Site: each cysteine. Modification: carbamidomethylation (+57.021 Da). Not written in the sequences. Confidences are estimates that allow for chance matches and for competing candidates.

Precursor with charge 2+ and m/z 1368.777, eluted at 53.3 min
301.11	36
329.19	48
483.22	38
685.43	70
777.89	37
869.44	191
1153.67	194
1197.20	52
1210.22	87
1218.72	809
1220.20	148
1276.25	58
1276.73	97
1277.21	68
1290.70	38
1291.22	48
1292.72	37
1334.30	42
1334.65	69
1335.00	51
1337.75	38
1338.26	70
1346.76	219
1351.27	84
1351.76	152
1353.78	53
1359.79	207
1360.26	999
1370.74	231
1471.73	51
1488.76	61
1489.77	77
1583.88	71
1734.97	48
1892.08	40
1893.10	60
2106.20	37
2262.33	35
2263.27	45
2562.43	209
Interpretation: NADLSITLGTSLQIRPSGNLPLATKR
Chance of being right: 60%
Could also be: other [40%]
Neutral mass: 2735.539 Da
Matched peaks: 685.43 y6; 1153.67 y11; 1218.72 y23^2; 301.11 b3; 1583.88 b15; 2562.43 b25; 1292.72 y12-NH3; 1892.08 y18-NH3; 2106.20 y20-NH3; 1210.22 y23-NH3^2; 483.22 b5-H2O; 1359.79 prec-H2O^2; 1360.26 prec-NH3^2

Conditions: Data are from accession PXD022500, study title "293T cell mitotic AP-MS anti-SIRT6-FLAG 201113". Sample from Homo sapiens. Sample details: strain: HEK293T; material: cells; treatment: paclitaxel (mitotic arrest); time: mitosis; medium: DMEM with 10% fetal bovine serum; extract: anti-FLAG immunoprecipitation, in-gel digest. Proteins were digested with trypsin. Setup: Q Exactive HF, HCD.